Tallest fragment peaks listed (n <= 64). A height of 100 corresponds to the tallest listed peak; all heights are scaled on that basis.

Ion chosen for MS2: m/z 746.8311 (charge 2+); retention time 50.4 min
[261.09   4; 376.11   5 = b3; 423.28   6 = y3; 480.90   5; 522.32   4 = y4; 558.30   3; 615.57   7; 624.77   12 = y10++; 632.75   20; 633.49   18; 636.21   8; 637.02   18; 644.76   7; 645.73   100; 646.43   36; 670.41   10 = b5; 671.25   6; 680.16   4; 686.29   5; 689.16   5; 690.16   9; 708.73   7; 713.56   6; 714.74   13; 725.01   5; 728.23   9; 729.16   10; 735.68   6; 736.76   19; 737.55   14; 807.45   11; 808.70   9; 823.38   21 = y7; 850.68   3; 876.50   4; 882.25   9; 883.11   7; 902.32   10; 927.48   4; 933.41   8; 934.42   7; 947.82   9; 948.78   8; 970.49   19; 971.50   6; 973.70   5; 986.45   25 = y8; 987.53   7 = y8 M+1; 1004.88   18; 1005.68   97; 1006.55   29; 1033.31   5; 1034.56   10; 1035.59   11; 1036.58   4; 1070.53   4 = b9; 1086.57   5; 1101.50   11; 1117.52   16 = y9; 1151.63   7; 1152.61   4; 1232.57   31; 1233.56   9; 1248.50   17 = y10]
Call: LMMMYSDVVM[Oxidation]EK 99%
Molecular formula: C63H105N13O20S4
Mass error: -0.3 ppm
Share of listed intensity explained: 15%
Backbone bonds with an ion: 6 of 11
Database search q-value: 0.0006
Order not shown by the fragments: L1-M2, S6-V8, M10-K12

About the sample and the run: Conditions of this sample: run type: fraction series; organism: Methanosaeta and Candidatus Velamenicoccus archaeovorus (enrichment culture); material: cells; medium: methanogenic medium with limonene as carbon source; extract: 10 000 S pellet (10kS cells); fraction: gel slice 02. Cleavage enzyme: trypsin. The fragmentation method was CID, and the measurements were made on LTQ Orbitrap Velos. The fragment scans are low resolution (about ±0.5 m/z).